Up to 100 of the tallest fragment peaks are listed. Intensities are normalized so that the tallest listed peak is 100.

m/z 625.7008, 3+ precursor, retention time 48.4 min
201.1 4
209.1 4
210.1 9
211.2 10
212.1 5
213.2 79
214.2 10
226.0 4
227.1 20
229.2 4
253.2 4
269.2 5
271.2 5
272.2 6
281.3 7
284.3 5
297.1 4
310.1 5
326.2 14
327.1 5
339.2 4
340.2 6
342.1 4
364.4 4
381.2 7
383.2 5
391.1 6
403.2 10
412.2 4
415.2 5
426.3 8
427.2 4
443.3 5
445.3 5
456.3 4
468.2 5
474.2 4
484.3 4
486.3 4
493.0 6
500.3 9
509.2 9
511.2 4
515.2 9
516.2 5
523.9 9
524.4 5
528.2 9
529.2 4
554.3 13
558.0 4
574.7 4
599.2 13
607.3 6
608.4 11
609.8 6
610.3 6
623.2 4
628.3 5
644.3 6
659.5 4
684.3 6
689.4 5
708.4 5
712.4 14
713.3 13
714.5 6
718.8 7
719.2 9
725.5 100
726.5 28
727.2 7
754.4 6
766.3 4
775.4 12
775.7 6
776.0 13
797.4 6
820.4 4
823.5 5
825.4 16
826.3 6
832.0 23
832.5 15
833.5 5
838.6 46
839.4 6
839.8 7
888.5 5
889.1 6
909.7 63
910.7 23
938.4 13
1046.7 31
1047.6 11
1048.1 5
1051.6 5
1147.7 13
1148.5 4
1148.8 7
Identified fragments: y6+ = 725.5 | y7+ = 838.6 | y8+ = 909.7 | y9+ = 1046.7 | y9++ = 523.9 | y10+ = 1147.7 | y13++ = 719.2 | y14++ = 775.4 | y15++ = 832.0 | y16++ = 888.5 | b2+ = 213.2 | b3+ = 326.2 | y6+ isotope = 726.5 | y8+ isotope = 910.7 | y9+ isotope = 1047.6
Best candidate: VLLICDATHALPIQVLR - 0.99
Modifications: none | Theoretical neutral mass: 1874.0812 Da | Precursor error: -0.3 ppm | Intensity explained: 46% | Bonds covered: 9 of 16 | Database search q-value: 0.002 | Measured neutral mass: 1874.081 Da | Order not fixed by the main ion series: C5-A7, P12-R17

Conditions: Protease for the digest: trypsin. Fragmented using HCD. Fragment tolerance: 0.5 m/z.